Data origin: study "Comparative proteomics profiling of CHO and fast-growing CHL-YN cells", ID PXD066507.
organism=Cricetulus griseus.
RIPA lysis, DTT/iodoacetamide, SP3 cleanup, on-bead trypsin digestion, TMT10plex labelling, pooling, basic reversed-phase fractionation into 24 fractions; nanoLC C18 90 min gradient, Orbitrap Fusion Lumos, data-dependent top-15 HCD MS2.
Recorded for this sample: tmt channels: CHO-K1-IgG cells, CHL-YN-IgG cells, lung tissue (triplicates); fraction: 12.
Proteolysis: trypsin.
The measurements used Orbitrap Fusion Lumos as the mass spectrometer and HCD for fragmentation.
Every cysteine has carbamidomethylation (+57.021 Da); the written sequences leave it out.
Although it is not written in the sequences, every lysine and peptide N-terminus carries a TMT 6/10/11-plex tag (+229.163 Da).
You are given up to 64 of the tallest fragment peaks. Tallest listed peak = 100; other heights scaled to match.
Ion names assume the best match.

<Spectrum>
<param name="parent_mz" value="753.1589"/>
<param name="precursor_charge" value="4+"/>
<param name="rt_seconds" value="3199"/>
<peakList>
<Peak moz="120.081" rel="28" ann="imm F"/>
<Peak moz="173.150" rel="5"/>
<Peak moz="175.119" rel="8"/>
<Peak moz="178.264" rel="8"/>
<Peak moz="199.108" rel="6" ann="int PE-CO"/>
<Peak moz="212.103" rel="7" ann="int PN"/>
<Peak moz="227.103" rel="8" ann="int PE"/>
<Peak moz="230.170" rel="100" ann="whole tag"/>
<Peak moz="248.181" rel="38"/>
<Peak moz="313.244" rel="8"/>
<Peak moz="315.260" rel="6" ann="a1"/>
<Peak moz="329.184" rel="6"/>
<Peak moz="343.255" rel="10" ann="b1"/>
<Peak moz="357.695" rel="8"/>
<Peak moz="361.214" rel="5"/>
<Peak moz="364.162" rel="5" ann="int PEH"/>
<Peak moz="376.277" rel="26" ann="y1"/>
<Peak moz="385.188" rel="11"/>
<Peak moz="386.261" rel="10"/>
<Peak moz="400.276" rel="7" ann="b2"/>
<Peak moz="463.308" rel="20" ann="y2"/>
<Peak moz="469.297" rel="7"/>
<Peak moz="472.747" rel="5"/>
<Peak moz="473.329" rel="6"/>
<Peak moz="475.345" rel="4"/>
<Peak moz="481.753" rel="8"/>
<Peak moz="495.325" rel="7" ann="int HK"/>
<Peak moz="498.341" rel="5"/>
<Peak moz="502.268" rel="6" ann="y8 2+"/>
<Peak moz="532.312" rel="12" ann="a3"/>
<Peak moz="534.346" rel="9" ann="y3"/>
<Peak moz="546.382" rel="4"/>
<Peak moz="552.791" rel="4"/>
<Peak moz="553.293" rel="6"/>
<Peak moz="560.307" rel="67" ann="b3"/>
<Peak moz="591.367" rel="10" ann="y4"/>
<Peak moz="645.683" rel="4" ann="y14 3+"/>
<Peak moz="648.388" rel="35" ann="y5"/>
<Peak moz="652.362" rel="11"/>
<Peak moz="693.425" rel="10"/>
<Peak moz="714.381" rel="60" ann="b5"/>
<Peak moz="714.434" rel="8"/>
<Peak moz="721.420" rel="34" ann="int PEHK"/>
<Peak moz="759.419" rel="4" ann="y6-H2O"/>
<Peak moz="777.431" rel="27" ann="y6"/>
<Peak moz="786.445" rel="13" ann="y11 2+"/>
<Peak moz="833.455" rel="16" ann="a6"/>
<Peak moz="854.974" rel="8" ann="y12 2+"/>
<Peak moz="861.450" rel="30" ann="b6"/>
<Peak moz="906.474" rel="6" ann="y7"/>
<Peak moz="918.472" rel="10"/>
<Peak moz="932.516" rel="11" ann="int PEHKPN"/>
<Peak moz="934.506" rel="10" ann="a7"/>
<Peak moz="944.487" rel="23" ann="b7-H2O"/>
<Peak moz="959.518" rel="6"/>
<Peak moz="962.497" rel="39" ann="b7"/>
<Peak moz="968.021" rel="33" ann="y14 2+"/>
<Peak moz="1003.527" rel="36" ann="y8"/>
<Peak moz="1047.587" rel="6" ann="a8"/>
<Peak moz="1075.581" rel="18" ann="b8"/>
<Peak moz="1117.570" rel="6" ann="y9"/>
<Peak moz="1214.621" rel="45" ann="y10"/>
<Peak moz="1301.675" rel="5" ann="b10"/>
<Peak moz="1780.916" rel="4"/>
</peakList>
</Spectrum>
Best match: LGCPGFTLPEHKPNPEEGGASK - 99%
Mods: only the fixed ones
Calculated mass: 3008.5998 Da
Mass error: +2.2 ppm
Matched intensity: 80%
Bonds covered: 19 of 21
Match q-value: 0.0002